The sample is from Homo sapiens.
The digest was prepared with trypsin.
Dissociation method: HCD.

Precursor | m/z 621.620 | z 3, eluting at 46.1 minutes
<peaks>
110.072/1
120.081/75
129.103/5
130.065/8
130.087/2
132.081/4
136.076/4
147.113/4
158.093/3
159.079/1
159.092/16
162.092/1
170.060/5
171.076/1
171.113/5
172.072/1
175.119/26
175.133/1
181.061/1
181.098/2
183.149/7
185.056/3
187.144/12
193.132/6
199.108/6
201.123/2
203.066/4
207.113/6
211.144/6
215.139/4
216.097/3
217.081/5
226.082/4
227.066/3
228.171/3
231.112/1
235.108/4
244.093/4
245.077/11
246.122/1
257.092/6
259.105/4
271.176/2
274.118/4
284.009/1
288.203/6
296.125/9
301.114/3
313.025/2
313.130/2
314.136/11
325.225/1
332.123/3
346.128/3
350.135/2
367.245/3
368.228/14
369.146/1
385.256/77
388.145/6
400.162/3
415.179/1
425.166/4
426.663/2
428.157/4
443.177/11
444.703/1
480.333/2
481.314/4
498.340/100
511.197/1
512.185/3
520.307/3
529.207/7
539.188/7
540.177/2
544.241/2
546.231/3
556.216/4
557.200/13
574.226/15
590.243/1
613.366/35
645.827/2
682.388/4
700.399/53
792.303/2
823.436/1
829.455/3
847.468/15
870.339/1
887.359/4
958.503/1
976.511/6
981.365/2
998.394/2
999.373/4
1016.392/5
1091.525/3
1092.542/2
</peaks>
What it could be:
1. WSGNEPTDEFSDLPLR (90%)
PTMs: none | Chemical formula: C82H119N21O29 | Measured neutral mass: 1861.838 Da | Residues whose order the peaks leave open: W1-S2, G3-E5, P6-D8
Explained peaks: {"y1": 175.119, "y2": 288.203, "y3": 385.256, "y3 2+": 193.132, "y4": 498.340, "y5": 613.366, "y6": 700.399, "y7": 847.468, "y8": 976.511, "b2": 274.118, "b5": 574.226, "b8": 887.359, "b9": 1016.392, "y1-NH3": 158.093, "y2-NH3": 271.176, "y3-H2O": 367.245, "y3-NH3": 368.228, "y4-H2O": 480.333, "y4-NH3": 481.314, "y6-H2O": 682.388, "y7-H2O": 829.455, "y8-H2O": 958.503, "b3-H2O": 313.130, "b4-NH3": 428.157, "b5-H2O": 556.216, "b5-NH3": 557.200, "b9-NH3": 999.373, "a2": 246.122, "a5": 546.231, "int. PT-CO": 171.113, "int. GN": 172.072, "int. PT-H2O": 181.098, "int. LP-CO": 183.149, "int. SD-H2O": 185.056, "int. PT": 199.108, "int. SD": 203.066, "int. FS-CO": 207.113, "int. LP": 211.144, "int. NE-CO": 216.097, "int. TD": 217.081, "int. NE-H2O": 226.082, "int. DE-H2O": 227.066, "int. FS": 235.108, "int. NE": 244.093, "int. DE": 245.077, "int. SGN": 259.105, "int. PTD-H2O": 296.125, "int. GNE": 301.114, "int. PTD": 314.136, "int. FSD-H2O": 332.123, "int. FSD": 350.135, "int. SGNE": 388.145, "int. EPTD": 443.177, "int. PTDEF": 590.243, "imm(F)": 120.081, "imm(W)": 159.092}